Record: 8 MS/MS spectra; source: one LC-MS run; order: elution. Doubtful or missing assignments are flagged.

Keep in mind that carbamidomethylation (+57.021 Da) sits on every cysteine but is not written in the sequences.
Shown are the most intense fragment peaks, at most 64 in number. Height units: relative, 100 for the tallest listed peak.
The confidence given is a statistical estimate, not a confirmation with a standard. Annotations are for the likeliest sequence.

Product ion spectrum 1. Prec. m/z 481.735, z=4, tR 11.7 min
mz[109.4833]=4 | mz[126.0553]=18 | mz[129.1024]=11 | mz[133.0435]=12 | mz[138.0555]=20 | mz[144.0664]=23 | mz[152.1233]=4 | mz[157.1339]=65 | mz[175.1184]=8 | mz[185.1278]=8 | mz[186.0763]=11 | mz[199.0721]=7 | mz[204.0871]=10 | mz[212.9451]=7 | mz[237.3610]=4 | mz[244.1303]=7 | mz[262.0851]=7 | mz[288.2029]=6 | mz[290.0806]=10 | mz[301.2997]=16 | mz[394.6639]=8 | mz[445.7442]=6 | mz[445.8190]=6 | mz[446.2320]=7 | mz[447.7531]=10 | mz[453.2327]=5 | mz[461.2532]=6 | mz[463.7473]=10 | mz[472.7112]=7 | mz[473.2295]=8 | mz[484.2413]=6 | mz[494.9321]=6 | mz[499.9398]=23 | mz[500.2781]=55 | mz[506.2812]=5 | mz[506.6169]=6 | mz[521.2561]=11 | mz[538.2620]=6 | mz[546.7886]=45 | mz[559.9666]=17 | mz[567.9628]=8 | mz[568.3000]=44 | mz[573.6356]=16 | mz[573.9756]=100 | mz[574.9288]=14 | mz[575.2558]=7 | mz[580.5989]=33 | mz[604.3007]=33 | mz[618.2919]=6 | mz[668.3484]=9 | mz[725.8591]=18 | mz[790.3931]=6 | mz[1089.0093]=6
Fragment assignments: 175.1184 y(1) +R, 288.2029 y(2) +L, 461.2532 y(7)(2+), 546.7886 y(9)(2+) +GN, 604.3007 y(10)(2+) +N[Deamidated], 668.3484 y(11)(2+) +K, 725.8591 y(12)(2+) +N[Deamidated], 484.2413 y(12)(3+), 580.5989 y(14)(3+) +CE, 618.2919 y(15)(3+) +I, 185.1278 b(2) +AI, 157.1339 a(2), 133.0435 imm(C(cam))
Proposed peptides:
#1 AICEN[Deamidated]KN[Deamidated]GNPHRENLR, high, 98%
Share of listed intensity explained: 32%
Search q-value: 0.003

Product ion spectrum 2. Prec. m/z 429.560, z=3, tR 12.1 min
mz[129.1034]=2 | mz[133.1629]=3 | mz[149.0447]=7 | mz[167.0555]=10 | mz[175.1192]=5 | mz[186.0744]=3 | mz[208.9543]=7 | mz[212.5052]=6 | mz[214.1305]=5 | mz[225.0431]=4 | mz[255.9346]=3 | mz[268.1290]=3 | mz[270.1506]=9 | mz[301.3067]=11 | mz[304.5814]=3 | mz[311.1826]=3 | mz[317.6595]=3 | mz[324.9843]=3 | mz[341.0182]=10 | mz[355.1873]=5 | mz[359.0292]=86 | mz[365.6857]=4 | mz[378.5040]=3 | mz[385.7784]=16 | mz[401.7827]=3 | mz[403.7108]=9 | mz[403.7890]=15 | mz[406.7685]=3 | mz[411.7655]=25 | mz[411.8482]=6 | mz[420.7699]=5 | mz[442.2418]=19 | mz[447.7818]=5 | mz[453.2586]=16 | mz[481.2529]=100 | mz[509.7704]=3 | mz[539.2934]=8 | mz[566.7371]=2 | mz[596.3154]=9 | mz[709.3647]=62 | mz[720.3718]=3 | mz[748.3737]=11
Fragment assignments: 175.1192 y(1) +R, 442.2418 y(4) +P[Oxidation]GP, 539.2934 y(5) +P, 270.1506 y(5)(2+), 596.3154 y(6) +G, 709.3647 y(7) +P[Oxidation], 355.1873 y(7)(2+), 403.7108 y(8)(2+) +P, 214.1305 b(2) +RG, 311.1826 b(3) +P, 481.2529 b(5) +P[Oxidation]G, 748.3737 b(8) +PP[Oxidation]G, 365.6857 b(8)-H2O(2+), 453.2586 a(5), 268.1290 GPP[Oxidation] internal
Proposed peptides:
#1 RGPP[Oxidation]GPP[Oxidation]GPP[Oxidation]GPR, medium, 65%

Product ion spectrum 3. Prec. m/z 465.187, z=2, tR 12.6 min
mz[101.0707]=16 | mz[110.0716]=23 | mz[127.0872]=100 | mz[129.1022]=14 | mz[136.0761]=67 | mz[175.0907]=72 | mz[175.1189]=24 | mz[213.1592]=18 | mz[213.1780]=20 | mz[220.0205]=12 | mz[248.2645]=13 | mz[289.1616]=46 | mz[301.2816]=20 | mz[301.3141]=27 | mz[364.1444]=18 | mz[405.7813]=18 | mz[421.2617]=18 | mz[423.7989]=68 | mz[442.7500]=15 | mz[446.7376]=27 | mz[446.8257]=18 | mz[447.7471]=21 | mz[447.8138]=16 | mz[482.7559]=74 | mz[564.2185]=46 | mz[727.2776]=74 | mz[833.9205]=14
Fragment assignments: 175.1189 y(1) +R, 289.1616 y(2) +N, 564.2185 y(4) +CD, 727.2776 y(5) +Y, 364.1444 y(5)(2+), 175.0907 a(2), 136.0761 imm(Y)
Proposed peptides:
#1 AMYCDNR, fairly high, 95%
Share of listed intensity explained: 39%
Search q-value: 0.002
Specificity: one end was not made by the enzyme

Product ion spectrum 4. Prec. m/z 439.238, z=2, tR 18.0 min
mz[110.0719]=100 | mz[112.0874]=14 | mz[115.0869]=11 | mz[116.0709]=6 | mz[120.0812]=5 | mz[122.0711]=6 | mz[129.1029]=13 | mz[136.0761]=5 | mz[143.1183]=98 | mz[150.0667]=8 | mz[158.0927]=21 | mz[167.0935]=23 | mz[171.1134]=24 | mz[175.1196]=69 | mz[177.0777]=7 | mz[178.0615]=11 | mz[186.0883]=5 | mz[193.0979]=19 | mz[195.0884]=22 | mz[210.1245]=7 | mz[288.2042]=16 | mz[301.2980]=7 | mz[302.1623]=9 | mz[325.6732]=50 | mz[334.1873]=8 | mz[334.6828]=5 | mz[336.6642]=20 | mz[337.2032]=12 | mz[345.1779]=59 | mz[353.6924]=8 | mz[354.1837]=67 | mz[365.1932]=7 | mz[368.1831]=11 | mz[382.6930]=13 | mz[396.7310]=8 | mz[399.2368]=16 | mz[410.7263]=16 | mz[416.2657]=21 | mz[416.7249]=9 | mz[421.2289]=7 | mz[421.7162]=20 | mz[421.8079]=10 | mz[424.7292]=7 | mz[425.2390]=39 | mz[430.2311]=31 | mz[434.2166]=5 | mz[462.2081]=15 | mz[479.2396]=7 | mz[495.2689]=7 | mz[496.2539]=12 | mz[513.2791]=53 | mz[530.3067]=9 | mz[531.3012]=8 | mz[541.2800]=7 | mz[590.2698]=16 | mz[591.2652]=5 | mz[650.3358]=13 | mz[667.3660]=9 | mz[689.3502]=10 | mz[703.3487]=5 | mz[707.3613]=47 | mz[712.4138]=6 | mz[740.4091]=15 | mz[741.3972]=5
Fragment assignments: 175.1196 y(1) +R, 288.2042 y(2) +L, 416.2657 y(3) +Q, 513.2791 y(4) +D[Dehydrated], 650.3358 y(5) +H, 325.6732 y(5)(2+), 707.3613 y(6) +G, 354.1837 y(6)(2+), 410.7263 y(7)(2+) +L, 171.1134 b(2) +GL, 365.1932 b(4) +GH, 462.2081 b(5) +D[Dehydrated], 590.2698 b(6) +Q, 703.3487 b(7) +L, 158.0927 y(1)-NH3, 399.2368 y(3)-NH3, 495.2689 y(4)-H2O, 496.2539 y(4)-NH3, 689.3502 y(6)-H2O, 345.1779 y(6)-H2O(2+), 210.1245 b(3)-H2O, 143.1183 a(2), 434.2166 a(5), 430.2311 parent-H2O(2+), 167.0935 GH-CO internal, 195.0884 GH internal, 110.0719 imm(H), 112.0874 imm(R-NH3)
Proposed peptides:
#1 GLGHD[Dehydrated]QLR, medium, 70%

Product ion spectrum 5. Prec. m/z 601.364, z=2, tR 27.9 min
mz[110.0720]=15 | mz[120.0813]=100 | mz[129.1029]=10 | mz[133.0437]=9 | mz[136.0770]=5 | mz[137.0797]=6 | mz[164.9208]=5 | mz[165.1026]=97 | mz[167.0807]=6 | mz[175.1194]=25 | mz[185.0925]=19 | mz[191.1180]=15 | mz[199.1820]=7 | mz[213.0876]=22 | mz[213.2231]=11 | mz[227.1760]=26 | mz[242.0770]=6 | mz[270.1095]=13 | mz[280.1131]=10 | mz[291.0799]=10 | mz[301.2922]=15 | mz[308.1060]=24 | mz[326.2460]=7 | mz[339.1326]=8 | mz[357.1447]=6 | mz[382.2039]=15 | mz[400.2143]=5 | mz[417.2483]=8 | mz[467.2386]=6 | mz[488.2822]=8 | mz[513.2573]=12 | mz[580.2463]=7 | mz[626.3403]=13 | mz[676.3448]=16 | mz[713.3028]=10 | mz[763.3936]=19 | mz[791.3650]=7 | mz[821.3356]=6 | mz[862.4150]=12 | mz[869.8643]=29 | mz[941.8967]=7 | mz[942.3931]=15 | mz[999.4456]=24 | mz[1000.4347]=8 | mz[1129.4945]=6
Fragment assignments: 175.1194 y(1) +R, 513.2573 y(4) +SHN, 626.3403 y(5) +L, 763.3936 y(6) +H, 382.2039 y(6)(2+), 488.2822 y(8)(2+) +VL, 227.1760 b(2) +LL, 326.2460 b(3) +V, 199.1820 a(2), 110.0720 imm(H)
Proposed peptides:
#1 LLVLHLSHNR, high, 99%
Share of listed intensity explained: 21%
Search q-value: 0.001
Specificity: one end was not made by the enzyme

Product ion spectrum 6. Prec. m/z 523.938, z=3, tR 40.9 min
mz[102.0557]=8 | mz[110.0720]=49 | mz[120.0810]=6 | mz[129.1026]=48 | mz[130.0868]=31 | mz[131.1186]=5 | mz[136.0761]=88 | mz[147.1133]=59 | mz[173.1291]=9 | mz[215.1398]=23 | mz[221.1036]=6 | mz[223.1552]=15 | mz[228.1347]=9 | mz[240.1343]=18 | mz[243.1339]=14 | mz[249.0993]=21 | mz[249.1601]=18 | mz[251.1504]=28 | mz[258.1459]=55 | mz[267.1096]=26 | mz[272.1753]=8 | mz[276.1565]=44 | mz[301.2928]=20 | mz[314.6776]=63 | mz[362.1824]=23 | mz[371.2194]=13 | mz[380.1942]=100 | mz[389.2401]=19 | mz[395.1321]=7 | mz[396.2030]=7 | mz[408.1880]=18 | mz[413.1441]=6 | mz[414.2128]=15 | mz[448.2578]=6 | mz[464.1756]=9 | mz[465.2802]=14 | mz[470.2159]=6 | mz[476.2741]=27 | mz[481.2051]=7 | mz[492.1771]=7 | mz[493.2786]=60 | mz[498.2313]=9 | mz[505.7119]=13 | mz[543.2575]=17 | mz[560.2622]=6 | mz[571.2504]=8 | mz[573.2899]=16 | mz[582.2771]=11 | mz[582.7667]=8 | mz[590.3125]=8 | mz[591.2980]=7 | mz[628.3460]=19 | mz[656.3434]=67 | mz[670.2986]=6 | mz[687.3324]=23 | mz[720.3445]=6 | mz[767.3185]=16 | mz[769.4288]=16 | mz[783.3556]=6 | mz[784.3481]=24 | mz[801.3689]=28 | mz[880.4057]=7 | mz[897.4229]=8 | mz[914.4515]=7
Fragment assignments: 147.1133 y(1) +K, 276.1565 y(2) +E, 389.2401 y(3) +I, 476.2741 y(4) +S, 590.3125 y(5) +N, 687.3324 y(6) +N[Ammonia-loss], 801.3689 y(7) +N, 914.4515 y(8) +L, 243.1339 b(2) +LE, 380.1942 b(3) +H, 493.2786 b(4) +L, 656.3434 b(5) +Y, 769.4288 b(6) +L, 129.1026 y(1)-H2O, 130.0868 y(1)-NH3, 258.1459 y(2)-H2O, 573.2899 y(5)-NH3, 670.2986 y(6)-NH3, 784.3481 y(7)-NH3, 720.3445 y(12)-NH3(2+), 362.1824 b(3)-H2O, 582.2771 b(10)-H2O(2+), 582.7667 b(10)-NH3(2+), 215.1398 a(2), 465.2802 a(4), 628.3460 a(5), 223.1552 HL-CO internal, 228.1347 LN internal, 249.0993 EH-H2O internal, 251.1504 HL internal, 267.1096 EH internal, 413.1441 NN[Ammonia-loss]NS internal, 414.2128 HLY internal, 543.2575 EHLY internal, 102.0557 imm(E), 110.0720 imm(H), 136.0761 imm(Y)
Proposed peptides:
#1 LEHLYLNN[Ammonia-loss]NSIEK, low, 50%
#2 LEHLYLNNN[Ammonia-loss]SIEK, very low, 20%
The site of the modification is ambiguous.

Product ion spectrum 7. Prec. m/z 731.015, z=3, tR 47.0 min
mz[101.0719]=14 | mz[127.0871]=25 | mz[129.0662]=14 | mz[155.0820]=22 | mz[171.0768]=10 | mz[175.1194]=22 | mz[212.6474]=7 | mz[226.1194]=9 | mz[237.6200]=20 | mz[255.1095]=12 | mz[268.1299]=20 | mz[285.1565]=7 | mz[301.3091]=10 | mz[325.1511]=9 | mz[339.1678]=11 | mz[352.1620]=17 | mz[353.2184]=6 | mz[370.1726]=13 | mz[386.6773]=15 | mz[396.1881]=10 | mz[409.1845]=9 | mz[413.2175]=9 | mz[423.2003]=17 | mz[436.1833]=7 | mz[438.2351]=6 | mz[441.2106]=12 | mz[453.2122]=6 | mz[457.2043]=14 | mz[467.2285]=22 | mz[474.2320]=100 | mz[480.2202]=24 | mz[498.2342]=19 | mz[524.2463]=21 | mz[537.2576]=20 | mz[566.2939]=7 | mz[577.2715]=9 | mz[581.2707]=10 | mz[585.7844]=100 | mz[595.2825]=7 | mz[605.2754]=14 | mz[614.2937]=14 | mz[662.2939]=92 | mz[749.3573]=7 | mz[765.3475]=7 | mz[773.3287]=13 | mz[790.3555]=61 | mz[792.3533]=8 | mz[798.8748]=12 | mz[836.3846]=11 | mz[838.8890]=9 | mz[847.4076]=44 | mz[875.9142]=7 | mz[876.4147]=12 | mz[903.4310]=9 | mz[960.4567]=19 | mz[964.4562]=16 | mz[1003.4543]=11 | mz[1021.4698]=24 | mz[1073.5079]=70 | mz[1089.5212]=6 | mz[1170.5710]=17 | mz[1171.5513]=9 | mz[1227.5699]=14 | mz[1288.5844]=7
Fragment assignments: 175.1194 y(1) +R, 474.2320 y(4) +P[Oxidation]GE, 237.6200 y(4)(2+), 605.2754 y(5) +M, 662.2939 y(6) +G, 790.3555 y(7) +Q, 903.4310 y(8) +L, 960.4567 y(9) +G, 1073.5079 y(10) +P[Oxidation], 537.2576 y(10)(2+), 1170.5710 y(11) +P, 585.7844 y(11)(2+), 1227.5699 y(12) +G, 614.2937 y(12)(2+), 798.8748 y(16)(2+), 847.4076 y(17)(2+) +P, 875.9142 y(18)(2+) +G, 129.0662 b(2) +GA, 370.1726 b(5) +SGP, 441.2106 b(6) +A, 498.2342 b(7) +G, 595.2825 b(8) +P, 765.3475 b(10) +P[Oxidation]G, 836.3846 b(11) +A, 964.4562 b(12) +Q, 1021.4698 b(13) +G, 1288.5844 b(16) +PP[Oxidation]G, 457.2043 y(4)-NH3, 773.3287 y(7)-NH3, 386.6773 y(7)-H2O(2+), 838.8890 y(17)-NH3(2+), 255.1095 b(4)-H2O, 352.1620 b(5)-H2O, 423.2003 b(6)-H2O, 480.2202 b(7)-H2O, 577.2715 b(8)-H2O, 1003.4543 b(13)-H2O, 101.0719 a(2), 413.2175 a(6), 127.0871 GP-CO internal, 155.0820 GP internal, 171.0768 P[Oxidation]G internal, 226.1194 GPA internal, 268.1299 GPP[Oxidation] internal, 325.1511 GPP[Oxidation]G internal, 339.1678 AGPP[Oxidation] internal, 396.1881 QGPP[Oxidation] internal, 467.2285 PP[Oxidation]GAQ internal, 524.2463 PP[Oxidation]GAQG internal, 566.2939 PP[Oxidation]GLQG internal, 876.4147 y(18)(2+)+i
Proposed peptides:
#1 GASGPAGPP[Oxidation]GAQGPP[Oxidation]GLQGMP[Oxidation]GER, medium, 70%

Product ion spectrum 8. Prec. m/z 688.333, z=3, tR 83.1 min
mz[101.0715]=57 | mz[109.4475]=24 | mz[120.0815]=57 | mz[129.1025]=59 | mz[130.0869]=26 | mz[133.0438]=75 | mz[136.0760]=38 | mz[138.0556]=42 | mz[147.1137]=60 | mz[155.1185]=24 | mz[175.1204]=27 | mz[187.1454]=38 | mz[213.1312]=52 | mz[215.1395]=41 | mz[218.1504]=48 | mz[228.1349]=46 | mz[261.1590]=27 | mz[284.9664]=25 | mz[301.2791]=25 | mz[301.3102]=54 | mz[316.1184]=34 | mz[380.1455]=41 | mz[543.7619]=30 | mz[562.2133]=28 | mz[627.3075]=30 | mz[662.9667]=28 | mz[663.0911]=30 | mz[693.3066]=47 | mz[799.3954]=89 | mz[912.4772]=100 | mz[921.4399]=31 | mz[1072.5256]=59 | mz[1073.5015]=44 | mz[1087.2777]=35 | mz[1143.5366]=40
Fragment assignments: 147.1137 y(1) +K, 218.1504 y(2) +A, 799.3954 y(8), 912.4772 y(9) +L, 1072.5256 y(10) +C, 1143.5366 y(11) +A, 215.1395 b(2) +LT, 693.3066 b(6), 129.1025 y(1)-H2O, 130.0869 y(1)-NH3, 627.3075 y(12)-H2O(2+), 187.1454 a(2), 228.1349 VQ internal, 380.1455 TYD internal, 101.0715 imm(Q), 133.0438 imm(C(cam)), 136.0760 imm(Y)
Proposed peptides:
#1 LTYDEAVQACLN[Ammonia-loss]DGAQIAK, very low, 25%
#2 LTYDEAVQACLNDGAQ[Ammonia-loss]IAK, very low, 10%
The site of the modification is ambiguous.

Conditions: This one is from Homo sapiens. Recorded for this sample: material: articular cartilage; clinical group: normal (Collins grade 0-1); treatment: no treatment; time: 21 days culture; medium: low-glucose phenol red-free DMEM. Digestion was done with trypsin. Run on Q Exactive HF-X, fragmented with HCD.